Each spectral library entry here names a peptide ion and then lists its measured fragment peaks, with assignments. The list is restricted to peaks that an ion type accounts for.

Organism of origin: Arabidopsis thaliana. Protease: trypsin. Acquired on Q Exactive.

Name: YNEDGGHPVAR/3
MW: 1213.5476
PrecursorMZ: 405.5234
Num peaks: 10
175.118 17 y1
229.129 6 y2-NH3
290.169 11 y5^2
347.193 21 y7^2
442.275 100 y4
469.225 10 y9^2
517.737 15 y10-NH3^2
526.251 9 y10^2
693.381 11 y7
808.407 10 y8
Estimated confidence: 99%

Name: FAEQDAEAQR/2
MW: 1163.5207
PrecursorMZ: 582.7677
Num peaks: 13
175.118 29 y1
191.117 64 a2
201.101 30 b2-H2O
219.113 69 b2
348.156 13 b3
374.214 30 y3
400.185 17 y7-H2O^2
574.294 47 y5
689.318 85 y6
800.345 24 y7-NH3
817.382 80 y7
946.415 100 y8
1017.442 25 y9
Estimated confidence: 99%